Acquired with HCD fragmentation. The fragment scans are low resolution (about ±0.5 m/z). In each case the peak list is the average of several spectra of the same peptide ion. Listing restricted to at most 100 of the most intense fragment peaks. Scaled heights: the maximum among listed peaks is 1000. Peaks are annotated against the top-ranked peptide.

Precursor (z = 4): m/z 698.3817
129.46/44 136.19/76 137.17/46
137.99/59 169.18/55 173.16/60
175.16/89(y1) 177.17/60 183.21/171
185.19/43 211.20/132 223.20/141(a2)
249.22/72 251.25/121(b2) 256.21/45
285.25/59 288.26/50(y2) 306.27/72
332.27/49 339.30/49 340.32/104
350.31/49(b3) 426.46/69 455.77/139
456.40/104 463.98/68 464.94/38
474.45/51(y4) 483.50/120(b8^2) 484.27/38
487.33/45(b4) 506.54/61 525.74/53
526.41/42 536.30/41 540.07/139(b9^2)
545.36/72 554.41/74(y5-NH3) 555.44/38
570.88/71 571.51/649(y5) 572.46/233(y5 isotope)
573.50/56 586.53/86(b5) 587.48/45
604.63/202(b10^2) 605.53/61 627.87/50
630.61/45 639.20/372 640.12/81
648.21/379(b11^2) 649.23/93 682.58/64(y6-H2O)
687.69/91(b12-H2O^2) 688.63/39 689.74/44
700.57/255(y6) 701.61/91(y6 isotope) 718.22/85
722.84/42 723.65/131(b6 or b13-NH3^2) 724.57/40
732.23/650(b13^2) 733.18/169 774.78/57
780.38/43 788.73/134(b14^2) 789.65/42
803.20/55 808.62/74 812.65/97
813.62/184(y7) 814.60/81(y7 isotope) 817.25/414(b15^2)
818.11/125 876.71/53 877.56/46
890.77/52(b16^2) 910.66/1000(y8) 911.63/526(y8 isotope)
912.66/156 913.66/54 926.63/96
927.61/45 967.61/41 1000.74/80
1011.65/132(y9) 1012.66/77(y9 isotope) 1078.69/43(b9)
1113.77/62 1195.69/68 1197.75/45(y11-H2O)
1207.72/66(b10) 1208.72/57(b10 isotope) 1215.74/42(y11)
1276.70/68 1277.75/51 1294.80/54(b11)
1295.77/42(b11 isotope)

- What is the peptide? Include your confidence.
  HIVHVHQNLESPALGFTPLEPSVLR [very high]

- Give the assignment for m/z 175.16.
  Assignment for m/z 175.16: y1, i.e. the last residue (R), charge 1+.